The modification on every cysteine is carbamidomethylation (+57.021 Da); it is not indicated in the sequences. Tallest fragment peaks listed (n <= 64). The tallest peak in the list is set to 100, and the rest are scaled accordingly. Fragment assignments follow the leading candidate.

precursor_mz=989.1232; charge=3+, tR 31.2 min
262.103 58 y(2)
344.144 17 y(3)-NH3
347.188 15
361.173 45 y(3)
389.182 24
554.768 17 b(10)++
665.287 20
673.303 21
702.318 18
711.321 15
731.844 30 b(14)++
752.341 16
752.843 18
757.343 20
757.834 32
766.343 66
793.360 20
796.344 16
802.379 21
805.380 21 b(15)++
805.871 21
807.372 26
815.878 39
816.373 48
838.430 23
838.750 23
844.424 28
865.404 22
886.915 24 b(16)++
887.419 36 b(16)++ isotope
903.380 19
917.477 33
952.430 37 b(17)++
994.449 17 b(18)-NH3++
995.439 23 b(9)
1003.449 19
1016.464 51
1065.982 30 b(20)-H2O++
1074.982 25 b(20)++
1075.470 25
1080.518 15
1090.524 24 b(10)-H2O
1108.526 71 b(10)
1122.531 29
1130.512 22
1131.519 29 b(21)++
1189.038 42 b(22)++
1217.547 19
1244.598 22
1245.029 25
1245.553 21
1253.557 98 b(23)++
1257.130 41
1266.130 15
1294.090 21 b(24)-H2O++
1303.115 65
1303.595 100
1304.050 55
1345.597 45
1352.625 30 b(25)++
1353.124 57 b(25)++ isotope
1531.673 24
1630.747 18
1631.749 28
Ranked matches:
1. EIAEGKHDDIPEGAFYMTGSIDEVVEN, 99%
Calculated mass: 2964.3335 Da
Precursor error: +4.8 ppm
Matched intensity: 38%
Source protein: ATP synthase subunit beta (atpD, Q1CX36)
Location: 448-474
Neutral mass: 2964.348 Da
Order not fixed by the main ion series: E1-D9, P11-A14, T18-S20, E26-N27

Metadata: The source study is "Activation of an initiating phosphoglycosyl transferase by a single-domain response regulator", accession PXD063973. Sampled organism(s): Myxococcus xanthus DK 1622. Sample details: strain: DK1622 background; material: cells. Proteolytic enzyme: trypsin. Spectra from Orbitrap Exploris 480, fragmentation method HCD.